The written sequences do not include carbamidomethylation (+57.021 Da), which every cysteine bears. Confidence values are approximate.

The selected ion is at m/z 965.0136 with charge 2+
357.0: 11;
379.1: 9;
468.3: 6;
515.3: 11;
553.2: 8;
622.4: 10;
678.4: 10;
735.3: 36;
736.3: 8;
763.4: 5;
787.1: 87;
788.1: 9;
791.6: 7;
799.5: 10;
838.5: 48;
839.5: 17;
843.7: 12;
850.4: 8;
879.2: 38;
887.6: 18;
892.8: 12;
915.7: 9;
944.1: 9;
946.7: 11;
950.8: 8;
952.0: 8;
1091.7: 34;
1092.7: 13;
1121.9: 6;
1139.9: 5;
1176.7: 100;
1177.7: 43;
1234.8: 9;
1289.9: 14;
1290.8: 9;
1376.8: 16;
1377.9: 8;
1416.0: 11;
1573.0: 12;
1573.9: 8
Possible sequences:
* [+43.0058]-EALPVSLPQIPCLSSFK (fairly confident)
Calculated monoisotopic mass: 1928.0077 Da | Matched intensity: 69% | Cleavages seen: 9 of 16 | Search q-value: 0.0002 | Species: Homo sapiens | Stretches of unproven order: P4-V5, Q9-I10, P11-L13, S14-K17
Peak assignments:
y4+	468.3
b5+	553.2
b6-H2O+	622.4
y14++	787.1
y7+	838.5
y7+ isotope	839.5
y15++	843.7
b8+	850.4
y16++	879.2
b10+	1091.7
b10+ isotope	1092.7
y10+	1176.7
y10+ isotope	1177.7
y11+	1289.9
y11+ isotope	1290.8
y12+	1376.8
y12+ isotope	1377.9
y14+	1573.0
y14+ isotope	1573.9

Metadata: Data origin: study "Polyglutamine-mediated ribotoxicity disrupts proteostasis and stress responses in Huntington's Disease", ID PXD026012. Species in the dataset: Homo sapiens and Mus musculus. Conditions of this sample: method: CID, ion trap MS/MS peak list (MaxQuant). Protein cleavage by trypsin. Fragment m/z values are accurate only to about 0.5.